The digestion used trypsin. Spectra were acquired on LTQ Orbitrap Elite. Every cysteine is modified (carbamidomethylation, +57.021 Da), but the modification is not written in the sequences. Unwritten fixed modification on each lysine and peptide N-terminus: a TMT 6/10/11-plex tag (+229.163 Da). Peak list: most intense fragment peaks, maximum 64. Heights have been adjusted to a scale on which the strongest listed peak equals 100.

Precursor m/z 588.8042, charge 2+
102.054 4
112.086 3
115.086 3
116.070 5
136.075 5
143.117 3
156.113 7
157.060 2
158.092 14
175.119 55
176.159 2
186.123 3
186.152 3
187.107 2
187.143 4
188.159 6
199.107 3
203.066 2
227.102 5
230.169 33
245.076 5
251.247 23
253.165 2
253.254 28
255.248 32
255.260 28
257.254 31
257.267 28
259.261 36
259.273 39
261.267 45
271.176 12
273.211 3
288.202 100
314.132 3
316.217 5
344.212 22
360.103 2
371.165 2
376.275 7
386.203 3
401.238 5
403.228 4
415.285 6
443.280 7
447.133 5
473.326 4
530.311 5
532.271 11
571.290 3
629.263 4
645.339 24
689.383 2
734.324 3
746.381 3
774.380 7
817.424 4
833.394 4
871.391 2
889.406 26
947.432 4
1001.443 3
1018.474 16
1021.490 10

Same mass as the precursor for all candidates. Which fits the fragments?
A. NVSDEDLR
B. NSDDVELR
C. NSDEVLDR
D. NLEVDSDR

Choice A (NVSDEDLR).

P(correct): 0.99
Fragment ions:
- imm E, 102.05
- imm R-NH3, 112.09
- y1-NH3, 158.09
- y1, 175.12
- whole tag, 230.17
- y2-NH3, 271.18
- y2, 288.20
- a1, 316.22
- b1, 344.21
- internal DED, 360.10
- y3-NH3, 386.20
- y3, 403.23
- a2, 415.29
- b2, 443.28
- internal SDED, 447.13
- b3, 530.31
- y4, 532.27
- b4, 645.34
- y6, 734.32
- a5, 746.38
- b5, 774.38
- y7, 833.39
- b6-H2O, 871.39
- b6, 889.41